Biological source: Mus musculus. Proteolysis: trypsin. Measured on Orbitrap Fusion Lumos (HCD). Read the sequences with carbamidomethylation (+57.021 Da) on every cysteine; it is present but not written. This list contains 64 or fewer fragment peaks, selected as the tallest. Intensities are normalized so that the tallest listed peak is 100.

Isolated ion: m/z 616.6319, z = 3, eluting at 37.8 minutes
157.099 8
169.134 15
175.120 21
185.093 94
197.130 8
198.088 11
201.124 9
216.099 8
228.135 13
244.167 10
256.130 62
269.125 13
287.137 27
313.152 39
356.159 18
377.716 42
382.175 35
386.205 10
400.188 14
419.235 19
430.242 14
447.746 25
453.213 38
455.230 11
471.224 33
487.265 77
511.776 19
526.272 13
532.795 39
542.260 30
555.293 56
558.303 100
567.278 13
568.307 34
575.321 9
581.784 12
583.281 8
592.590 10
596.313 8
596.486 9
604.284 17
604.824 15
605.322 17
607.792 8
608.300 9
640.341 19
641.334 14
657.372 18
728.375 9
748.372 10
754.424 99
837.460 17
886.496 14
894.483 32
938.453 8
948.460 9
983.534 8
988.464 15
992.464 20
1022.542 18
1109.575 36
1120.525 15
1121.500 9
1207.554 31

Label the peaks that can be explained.
y1 = 175.12; y4 = 430.24; y5 = 487.27; y6 = 558.30; y7 = 657.37; y8 = 754.42; y8++ = 377.72; y10 = 992.46; y12 = 1120.53; y13 = 1207.55; y13++ = 604.28; b2 = 185.09; b3 = 256.13; b4 = 313.15; b5 = 400.19; b6 = 471.22; b7 = 542.26; b8 = 641.33; y7-NH3 = 640.34; y9-H3PO4 = 837.46; y9-H3PO4++ = 419.24; y10-H3PO4 = 894.48; y10-H3PO4++ = 447.75; y12-H3PO4 = 1022.54; y12-H3PO4++ = 511.78; y13-H3PO4 = 1109.58; y13-H3PO4++ = 555.29; y14-H3PO4++ = 604.82; b5-H2O = 382.18; b6-H2O = 453.21; a2 = 157.10; a3 = 228.14; int. PV-CO = 169.13; int. PV = 197.13; int. AGS-H2O = 198.09; int. AGS = 216.10; int. AAGS = 287.14; y14-H3PO4++ isotope = 605.32

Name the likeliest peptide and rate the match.
[+42.0106]-AAAGSAAVSGAGT[+79.9663]PVAGPTGR, 99%

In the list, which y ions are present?
y1, y4, y5, y6, y7, y8, y10, y12 and y13.

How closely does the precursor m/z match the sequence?
The error is +8.9 ppm relative to the theoretical m/z of 616.6264.